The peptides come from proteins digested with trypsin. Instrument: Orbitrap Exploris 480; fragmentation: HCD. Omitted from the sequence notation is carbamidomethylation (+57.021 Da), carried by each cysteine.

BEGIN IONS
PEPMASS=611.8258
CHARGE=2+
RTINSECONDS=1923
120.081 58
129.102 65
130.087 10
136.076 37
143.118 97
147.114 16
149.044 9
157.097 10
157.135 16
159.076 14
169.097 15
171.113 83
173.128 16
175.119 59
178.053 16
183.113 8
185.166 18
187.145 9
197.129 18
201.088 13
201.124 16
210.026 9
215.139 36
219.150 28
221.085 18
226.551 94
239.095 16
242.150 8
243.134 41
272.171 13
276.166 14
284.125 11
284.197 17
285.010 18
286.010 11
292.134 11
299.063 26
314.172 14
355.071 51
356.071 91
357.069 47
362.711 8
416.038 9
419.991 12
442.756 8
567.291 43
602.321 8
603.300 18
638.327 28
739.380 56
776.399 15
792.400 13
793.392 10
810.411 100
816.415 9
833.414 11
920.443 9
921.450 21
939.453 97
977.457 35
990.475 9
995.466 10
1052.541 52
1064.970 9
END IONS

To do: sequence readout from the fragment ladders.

Precursor neutral mass is 1221.637 Da (m/z 611.8258, charge state 2+).

y series read C-terminus first; origin at water plus a proton (19.018):
y1 175.119: +156.101 = R
y2 276.166: +101.047 = T
y4 567.291: +291.125 = a gap (could be Q + Y, in either order)
y5 638.327: +71.036 = A
y6 739.380: +101.053 = T
y7 810.411: +71.031 = A
y8 939.453: +129.042 = E
y9 1052.541: +113.088 = L/I
End of the y ladder to MH+: 170.10 = a gap (could be A + V, or G + L/I, in either order)

b series read N-terminus first; origin at a proton (1.007):
b2 171.113: +170.106 = a gap (could be A + V, or G + L/I, in either order)
b3 284.197: +113.084 = L/I

Partial sequence: [170.106]LEATA[291.125]TR. Each L may be isoleucine.

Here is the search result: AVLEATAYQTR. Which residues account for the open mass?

- AV: calculated 170.106, observed 170.106
- YQ: calculated 291.122, observed 291.125
Calculated mass 1221.635 Da; observed 1221.637 Da.

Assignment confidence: almost certain, 99%
Ions assigned: 136.08 imm. Y, 143.12 a2, 171.11 b2, 175.12 y1, 201.09 int. EA, 215.14 int. LE-CO, 243.13 int. LE, 276.17 y2, 284.20 b3, 314.17 int. LEA, 567.29 y4, 638.33 y5, 739.38 y6, 792.40 y7-H2O, 793.39 y7-NH3, 810.41 y7, 921.45 y8-H2O, 939.45 y8, 1052.54 y9